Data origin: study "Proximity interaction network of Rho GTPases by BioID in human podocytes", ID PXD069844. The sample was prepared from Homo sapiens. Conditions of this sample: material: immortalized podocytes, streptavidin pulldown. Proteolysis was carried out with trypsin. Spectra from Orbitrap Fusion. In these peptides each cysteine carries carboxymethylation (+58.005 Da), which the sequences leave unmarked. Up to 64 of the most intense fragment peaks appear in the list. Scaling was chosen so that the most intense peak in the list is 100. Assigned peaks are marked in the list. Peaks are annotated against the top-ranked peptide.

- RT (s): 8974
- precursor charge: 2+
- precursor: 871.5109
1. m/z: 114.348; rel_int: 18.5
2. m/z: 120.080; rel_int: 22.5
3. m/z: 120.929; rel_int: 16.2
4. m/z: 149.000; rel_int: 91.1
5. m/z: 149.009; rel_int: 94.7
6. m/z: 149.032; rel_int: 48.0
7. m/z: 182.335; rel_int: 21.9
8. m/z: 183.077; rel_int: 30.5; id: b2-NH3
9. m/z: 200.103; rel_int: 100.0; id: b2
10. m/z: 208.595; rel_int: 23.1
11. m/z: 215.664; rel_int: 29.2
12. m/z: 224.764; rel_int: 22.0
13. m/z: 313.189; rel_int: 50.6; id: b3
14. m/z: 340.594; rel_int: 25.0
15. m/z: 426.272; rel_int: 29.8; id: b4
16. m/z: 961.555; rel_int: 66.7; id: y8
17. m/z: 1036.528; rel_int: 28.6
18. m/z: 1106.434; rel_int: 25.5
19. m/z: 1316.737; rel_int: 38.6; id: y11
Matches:
1) AQIIELLCIVEALKK (confidence 0.90)
Calculated mass: 1741.0059 Da; Precursor mass error: +0.7 ppm; Bonds covered: 4 of 14; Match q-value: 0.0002; Protein: CD2-associated protein (CD2AP, Q9Y5K6); Location: 588-602; Protein's organism: Homo sapiens; Measured neutral mass: 1741.007 Da; Residues whose order the peaks leave open: A1-Q2, E5-L7, C8-K15